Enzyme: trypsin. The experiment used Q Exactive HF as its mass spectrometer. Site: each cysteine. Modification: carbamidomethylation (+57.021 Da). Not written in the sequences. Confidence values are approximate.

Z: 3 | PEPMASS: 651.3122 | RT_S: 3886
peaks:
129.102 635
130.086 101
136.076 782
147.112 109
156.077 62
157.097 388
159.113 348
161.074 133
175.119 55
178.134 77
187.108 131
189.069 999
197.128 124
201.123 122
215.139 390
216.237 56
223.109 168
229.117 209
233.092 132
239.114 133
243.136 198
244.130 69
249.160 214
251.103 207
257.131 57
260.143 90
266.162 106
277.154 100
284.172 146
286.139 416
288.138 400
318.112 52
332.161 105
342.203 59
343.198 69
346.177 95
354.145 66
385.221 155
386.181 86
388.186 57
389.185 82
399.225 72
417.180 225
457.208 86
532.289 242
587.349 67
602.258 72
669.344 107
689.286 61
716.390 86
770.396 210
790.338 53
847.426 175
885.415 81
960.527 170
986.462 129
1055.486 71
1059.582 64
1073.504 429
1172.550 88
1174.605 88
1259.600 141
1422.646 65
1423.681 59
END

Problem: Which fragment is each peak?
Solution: 129.102 is y1-H2O, 130.086 is y1-NH3, 136.076 is immonium Y, 147.112 is y1, 157.097 is internal GV, 159.113 is internal SV-CO, 161.074 is a2, 187.108 is internal SV, 189.069 is b2, 201.123 is internal VE-CO, 215.139 is internal EI-CO, 223.109 is internal YS-CO, 229.117 is internal VE, 233.092 is internal YS-H2O, 239.114 is internal TH, 243.136 is internal EI, 249.160 is internal IY-CO, 251.103 is internal YS, 260.143 is a3, 266.162 is y2-H2O, 277.154 is internal IY, 284.172 is y2, 286.139 is internal GVE, 288.138 is b3, 342.203 is internal VEI, 385.221 is y3, 386.181 is internal THF, 389.185 is a4, 399.225 is internal GVEI, 417.180 is b4, 532.289 is y4, 669.344 is y5, 770.396 is y6, 885.415 is y7, 986.462 is y8, 1055.486 is y9-H2O, 1073.504 is y9, 1259.600 is y11, 1422.646 is y12

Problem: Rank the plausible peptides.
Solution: MGVEIYSVSTDTHFTHK (high, 99%)

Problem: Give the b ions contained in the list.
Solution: b2, b3 and b4.

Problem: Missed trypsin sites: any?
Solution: None were missed.

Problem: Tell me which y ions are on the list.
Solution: y1, y2, y3, y4, y5, y6, y7, y8, y9, y11 and y12.

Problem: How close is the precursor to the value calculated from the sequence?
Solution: Against the calculated m/z of 651.3121, the error is +0.1 ppm.